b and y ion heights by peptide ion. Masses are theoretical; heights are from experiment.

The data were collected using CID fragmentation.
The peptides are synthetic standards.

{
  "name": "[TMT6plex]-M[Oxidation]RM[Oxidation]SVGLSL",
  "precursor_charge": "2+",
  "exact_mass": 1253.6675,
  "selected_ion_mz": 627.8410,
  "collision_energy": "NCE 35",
  "mz": [219.13, 332.22, 377.21, 384.19, 389.24, 433.72, 439.74, 462.24, 488.31, 518.78, 533.31, 562.29, 575.34, 680.34, 722.38, 767.37, 866.44, 878.48, 923.46, 1036.55],
  "intensity": [11, 1, 2, 5, 2, 9, 3, 9, 6, 49, 10, 100, 10, 2, 3, 3, 6, 6, 2, 11],
  "assignment": ["y2", "y3", "b1", "b4++", "y4", "b5++", "y8++", "b6++", "y5", "b7++", "b2", "b8++", "y6", "b3", "y7", "b4", "b5", "y8", "b6", "b7"]
}

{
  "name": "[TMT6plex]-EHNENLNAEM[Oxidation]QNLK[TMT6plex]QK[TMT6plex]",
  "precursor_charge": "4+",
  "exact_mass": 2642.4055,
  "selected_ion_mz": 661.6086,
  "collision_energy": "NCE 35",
  "mz": [248.64, 287.87, 305.66, 325.56, 359.21, 370.18, 376.28, 406.26, 427.20, 431.30, 455.28, 483.75, 487.84, 496.27, 498.29, 504.33, 540.77, 544.86, 559.98, 576.29, 597.68, 608.89, 610.31, 635.69, 640.81, 678.71, 682.41, 714.32, 739.36, 746.93, 756.72, 762.41, 778.35, 782.45, 835.38, 839.47, 853.40, 861.59, 891.92, 896.01, 953.04, 966.48, 1017.56, 1074.58, 1080.53, 1151.56, 1280.61],
  "intensity": [7, 1, 12, 1, 5, 19, 21, 2, 75, 28, 8, 46, 19, 16, 7, 25, 39, 25, 16, 61, 15, 25, 16, 13, 85, 1, 52, 34, 9, 44, 12, 5, 7, 68, 9, 100, 8, 4, 11, 13, 26, 11, 4, 1, 2, 2, 1],
  "assignment": ["b2++", "y3+++", "b3++", "y4+++", "b1", "b4++", "y1", "y6+++", "b5++", "y3++", "y7+++", "b6++", "y4++", "b2", "y8+++", "y2", "b7++", "y5++", "y10+++", "b8++", "y11+++", "y6++", "b3", "y12+++", "b9++", "y13+++", "y7++", "b10++", "b4", "y8++", "b15+++", "y15+++", "b11++", "y9++", "b12++", "y10++", "b5", "y3", "b13++", "y11++", "y12++", "b6", "y13++", "y14++", "b7", "b8", "b9"]
}

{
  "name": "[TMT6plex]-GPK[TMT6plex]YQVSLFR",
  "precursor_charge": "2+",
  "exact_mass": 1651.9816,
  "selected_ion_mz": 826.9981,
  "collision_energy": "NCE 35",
  "mz": [287.19, 322.19, 516.82, 522.30, 566.35, 609.87, 621.37, 635.38, 666.41, 683.91, 739.94, 741.50, 749.43, 904.57, 912.49, 1032.62, 1131.69, 1218.72, 1331.81, 1366.80, 1478.88],
  "intensity": [3, 2, 11, 6, 14, 25, 8, 5, 33, 40, 100, 78, 49, 8, 6, 6, 6, 6, 10, 11, 33],
  "assignment": ["b1", "y2", "b5++", "y4", "b6++", "b7++", "y5", "y8++", "b8++", "y9++", "b9++", "b3", "y6", "b4", "y7", "b5", "b6", "b7", "b8", "y9", "b9"]
}

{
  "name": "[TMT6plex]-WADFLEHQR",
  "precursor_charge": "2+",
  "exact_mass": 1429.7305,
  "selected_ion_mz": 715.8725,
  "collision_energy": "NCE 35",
  "mz": [303.18, 415.22, 416.25, 440.24, 487.29, 508.25, 564.79, 569.28, 602.31, 628.82, 682.36, 749.38, 829.43, 862.47, 944.46, 991.51, 1015.50, 1128.57, 1256.63],
  "intensity": [7, 2, 15, 31, 34, 2, 6, 6, 100, 16, 9, 10, 85, 13, 14, 38, 22, 8, 13],
  "assignment": ["y2", "y6++", "b1", "y3", "b2", "y8++", "b7++", "y4", "b3", "b8++", "y5", "b4", "y6", "b5", "y7", "b6", "y8", "b7", "b8"]
}